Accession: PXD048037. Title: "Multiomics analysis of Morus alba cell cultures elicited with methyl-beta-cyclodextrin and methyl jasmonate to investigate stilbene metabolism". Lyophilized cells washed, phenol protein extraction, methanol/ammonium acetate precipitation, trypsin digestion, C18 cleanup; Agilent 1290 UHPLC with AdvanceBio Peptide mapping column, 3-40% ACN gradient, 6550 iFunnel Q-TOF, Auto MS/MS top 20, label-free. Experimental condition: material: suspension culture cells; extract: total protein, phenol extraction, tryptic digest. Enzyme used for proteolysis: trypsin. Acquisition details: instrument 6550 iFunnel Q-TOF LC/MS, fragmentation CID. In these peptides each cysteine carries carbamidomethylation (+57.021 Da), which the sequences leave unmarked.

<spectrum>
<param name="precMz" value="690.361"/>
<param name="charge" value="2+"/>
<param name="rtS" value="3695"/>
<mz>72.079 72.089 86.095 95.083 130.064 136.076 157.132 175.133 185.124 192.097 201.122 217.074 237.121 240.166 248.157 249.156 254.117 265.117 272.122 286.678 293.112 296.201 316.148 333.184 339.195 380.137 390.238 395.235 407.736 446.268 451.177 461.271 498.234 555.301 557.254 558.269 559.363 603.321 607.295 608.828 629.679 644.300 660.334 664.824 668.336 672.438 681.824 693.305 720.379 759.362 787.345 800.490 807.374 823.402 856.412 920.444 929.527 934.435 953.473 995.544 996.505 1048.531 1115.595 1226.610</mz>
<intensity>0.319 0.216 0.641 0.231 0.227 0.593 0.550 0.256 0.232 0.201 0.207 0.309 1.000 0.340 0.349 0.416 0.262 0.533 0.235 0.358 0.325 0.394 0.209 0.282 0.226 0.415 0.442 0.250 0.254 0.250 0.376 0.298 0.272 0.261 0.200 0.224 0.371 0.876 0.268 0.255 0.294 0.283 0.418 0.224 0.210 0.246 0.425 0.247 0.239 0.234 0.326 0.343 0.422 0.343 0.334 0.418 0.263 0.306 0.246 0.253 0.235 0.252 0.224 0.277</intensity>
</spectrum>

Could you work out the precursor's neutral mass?
The m/z less the proton mass (1.00728), all multiplied by 2, is 1378.707 Da.

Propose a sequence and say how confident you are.
YTDAEQLLLSAR
Chance of being right: 0.99

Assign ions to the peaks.
86.10,imm(L/I)
136.08,imm(Y)
237.12,a2
265.12,b2
333.18,y3
380.14,b3
446.27,y4
451.18,b4
559.36,y5
608.83,y11++
672.44,y6
800.49,y7
929.53,y8
934.44,b8
1115.60,y10

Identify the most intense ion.
Identity of m/z 237.121: a2 - the first 2 residues (YT), charge 1+, minus CO.

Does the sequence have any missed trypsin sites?
It has none.

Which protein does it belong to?
Signal recognition particle subunit SRP72 (L484_027586, W9S180, Morus notabilis), residues 199 to 210.

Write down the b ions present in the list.
b2, b3, b4 and b8.